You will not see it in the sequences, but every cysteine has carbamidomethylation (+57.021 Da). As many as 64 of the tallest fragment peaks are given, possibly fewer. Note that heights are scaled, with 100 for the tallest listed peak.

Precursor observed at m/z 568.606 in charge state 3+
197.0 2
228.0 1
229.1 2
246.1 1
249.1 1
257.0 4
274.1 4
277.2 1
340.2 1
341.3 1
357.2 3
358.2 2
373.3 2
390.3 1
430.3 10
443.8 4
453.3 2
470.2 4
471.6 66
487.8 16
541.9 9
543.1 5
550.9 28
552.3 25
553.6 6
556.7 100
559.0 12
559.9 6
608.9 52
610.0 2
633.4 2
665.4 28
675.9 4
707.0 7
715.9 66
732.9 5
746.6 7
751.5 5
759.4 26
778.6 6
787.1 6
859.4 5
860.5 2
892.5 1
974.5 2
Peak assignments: 715.9 = y12++ | 471.6 = b8-H2O++ or y12-H2O+++ | 608.9 = y10++ | 665.4 = y11++ | 759.4 = y13++ | 552.3 = y9++ | 487.8 = y8++ | 430.3 = y7++ | 707.0 = y12-H2O++ | 553.6 = b9++ | 859.4 = y7 | 274.1 = b2 | 357.2 = b3-H2O | 974.5 = y8 | 860.5 = y7 M+1
Assignment: WSTIIEN[+0.9840]NFQEGHK 80%; alternatively WSTIIENN[+0.9840]FQEGHK 15%
Measured neutral mass: 1702.796 Da

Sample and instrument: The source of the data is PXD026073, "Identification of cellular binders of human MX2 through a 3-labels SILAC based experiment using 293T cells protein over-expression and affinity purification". The sample was prepared from Homo sapiens. Sample details: strain: 293T; material: cell lysate; extract: streptavidin affinity purification. Peptides were produced with trypsin as the protease. Acquisition was done on LTQ Orbitrap Velos. Low-resolution MS/MS; allow 0.5 m/z on fragment masses.